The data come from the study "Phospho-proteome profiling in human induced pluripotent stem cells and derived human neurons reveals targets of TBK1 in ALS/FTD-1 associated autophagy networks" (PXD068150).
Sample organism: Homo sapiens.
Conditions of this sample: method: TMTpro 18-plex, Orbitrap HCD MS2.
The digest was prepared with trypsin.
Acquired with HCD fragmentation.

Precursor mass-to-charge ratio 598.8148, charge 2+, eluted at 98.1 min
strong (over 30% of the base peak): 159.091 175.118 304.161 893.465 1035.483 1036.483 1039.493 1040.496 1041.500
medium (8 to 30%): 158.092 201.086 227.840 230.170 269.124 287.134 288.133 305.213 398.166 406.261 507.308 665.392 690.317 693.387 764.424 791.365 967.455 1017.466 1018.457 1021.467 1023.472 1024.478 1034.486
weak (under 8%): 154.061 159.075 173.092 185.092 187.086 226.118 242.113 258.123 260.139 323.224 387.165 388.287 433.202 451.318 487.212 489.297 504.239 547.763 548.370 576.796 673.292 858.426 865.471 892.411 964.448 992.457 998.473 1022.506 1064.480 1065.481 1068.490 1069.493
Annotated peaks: 175.118 [y1]; 304.161 [y2]; 159.091 [Imm-W]; 893.465 [b5]; 158.092 [y1-NH3]; 764.424 [b4]; 507.308 [b2]; 693.387 [b3]; 305.213 [intact tag]; 406.261 [b1]; 287.134 [y2-NH3]; 791.365 [y6]; 665.392 [a3]; 690.317 [y5]; 504.239 [y4]; 1022.506 [b6]; 865.471 [a5]; 433.202 [y3]; 487.212 [y4-NH3]; 673.292 [y5-NH3]; 489.297 [b2-H2O]; 387.165 [int WAE]
Proposed sequence: (+304.21)-TTWAEER
Probability: 99%
Alternatives: none close
Formula: C46[13C]7H82N12[15N]2O17
Precursor error: -0.6 ppm
Explained intensity: 39%
Observed mass: 1195.615 Da
Residues the ladder does not order: none